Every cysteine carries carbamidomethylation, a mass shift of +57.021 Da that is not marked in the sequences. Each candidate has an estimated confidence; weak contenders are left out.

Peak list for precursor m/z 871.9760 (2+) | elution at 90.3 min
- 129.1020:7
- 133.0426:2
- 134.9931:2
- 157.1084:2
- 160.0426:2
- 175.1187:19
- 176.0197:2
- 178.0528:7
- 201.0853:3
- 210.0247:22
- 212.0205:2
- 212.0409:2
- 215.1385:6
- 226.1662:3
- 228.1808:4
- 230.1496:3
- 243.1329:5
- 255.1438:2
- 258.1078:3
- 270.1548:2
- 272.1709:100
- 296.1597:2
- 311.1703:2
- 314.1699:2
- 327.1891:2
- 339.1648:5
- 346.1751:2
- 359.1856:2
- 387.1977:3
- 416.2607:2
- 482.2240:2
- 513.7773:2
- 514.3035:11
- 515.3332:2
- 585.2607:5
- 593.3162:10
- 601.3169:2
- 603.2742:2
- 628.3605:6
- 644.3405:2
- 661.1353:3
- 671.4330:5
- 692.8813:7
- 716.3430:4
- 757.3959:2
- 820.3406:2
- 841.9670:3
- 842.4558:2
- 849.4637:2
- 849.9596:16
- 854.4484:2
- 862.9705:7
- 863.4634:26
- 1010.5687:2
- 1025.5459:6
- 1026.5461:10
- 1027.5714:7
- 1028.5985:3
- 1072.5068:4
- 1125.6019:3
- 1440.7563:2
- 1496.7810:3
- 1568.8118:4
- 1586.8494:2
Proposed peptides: {"TKEEIN(+0.98)ELNRVIQR": "firm"}
Mods: deamidation on N6 | Precursor mass error: +3.0 ppm | Share of listed intensity explained: 30% | Measured neutral mass: 1741.937 Da | Order not fixed by the main ion series: T1-K2, E7-N9
Matched peaks: 863.4634 (parent-NH3++) | 175.1187 (y1) | 514.3035 (y8++) | 862.9705 (parent-H2O++) | 692.8813 (y11++) | 628.3605 (y10++) | 671.4330 (y5) | 1568.8118 (b13) | 716.3430 (b6) | 1072.5068 (b9) | 1125.6019 (y9-NH3) | 1496.7810 (y12-NH3) | 230.1496 (b2) | 515.3332 (y4) | 757.3959 (y12++) | 157.1084 (y1-H2O) | 1440.7563 (b12) | 1010.5687 (y8-NH3) | 359.1856 (b3) | 416.2607 (y3) | 601.3169 (b5)

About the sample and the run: The study's record names Homo sapiens and Mus musculus. For digestion, trypsin was used. Acquisition was done on Q Exactive.